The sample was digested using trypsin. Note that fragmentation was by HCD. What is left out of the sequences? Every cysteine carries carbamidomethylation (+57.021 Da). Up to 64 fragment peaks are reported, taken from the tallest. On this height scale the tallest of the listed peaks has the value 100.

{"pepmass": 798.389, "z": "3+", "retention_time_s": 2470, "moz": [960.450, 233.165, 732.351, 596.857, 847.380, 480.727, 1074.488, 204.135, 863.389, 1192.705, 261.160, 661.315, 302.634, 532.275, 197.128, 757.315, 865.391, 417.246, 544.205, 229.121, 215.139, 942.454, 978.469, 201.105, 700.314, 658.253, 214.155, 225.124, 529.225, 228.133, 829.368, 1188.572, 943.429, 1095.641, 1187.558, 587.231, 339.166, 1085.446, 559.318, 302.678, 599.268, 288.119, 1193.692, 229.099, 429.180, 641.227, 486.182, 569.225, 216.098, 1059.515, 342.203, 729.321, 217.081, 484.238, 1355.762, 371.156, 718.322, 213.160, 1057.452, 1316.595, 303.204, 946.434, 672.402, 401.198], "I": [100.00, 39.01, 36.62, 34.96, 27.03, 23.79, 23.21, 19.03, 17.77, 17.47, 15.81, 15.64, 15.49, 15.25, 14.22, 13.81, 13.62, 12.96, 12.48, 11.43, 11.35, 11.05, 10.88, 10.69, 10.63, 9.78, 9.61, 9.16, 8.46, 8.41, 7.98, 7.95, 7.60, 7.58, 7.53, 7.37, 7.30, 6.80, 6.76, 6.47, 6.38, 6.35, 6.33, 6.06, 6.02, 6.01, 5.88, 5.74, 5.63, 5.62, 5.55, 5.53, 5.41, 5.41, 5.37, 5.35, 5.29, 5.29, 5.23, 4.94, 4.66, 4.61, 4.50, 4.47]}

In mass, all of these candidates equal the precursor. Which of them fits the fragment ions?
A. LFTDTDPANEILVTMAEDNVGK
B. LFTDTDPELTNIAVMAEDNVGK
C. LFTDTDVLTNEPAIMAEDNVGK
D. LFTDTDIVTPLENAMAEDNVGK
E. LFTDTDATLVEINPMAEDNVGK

Best fit: E

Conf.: 99%
Peak labels: 197.128 internal TL-H2O | 201.105 internal PM-CO | 204.135 y2 | 213.160 internal LV | 215.139 internal TL | 217.081 internal TD | 228.133 internal IN | 229.099 internal PM | 233.165 a2 | 261.160 b2 | 288.119 internal TDA | 303.204 y3 | 342.203 internal LVE | 417.246 y4 | 429.180 internal PMAE | 480.727 y9++ | 529.225 y10-NH3++ | 532.275 y5 | 544.205 internal PMAED | 658.253 internal PMAEDN | 661.315 y6 | 732.351 y7 | 847.380 b8-H2O | 863.389 y8 | 865.391 b8 | 943.429 y9-NH3 | 960.450 y9 | 978.469 b9 | 1057.452 y10-NH3 | 1074.488 y10 | 1187.558 y11 | 1188.572 b11-H2O | 1316.595 y12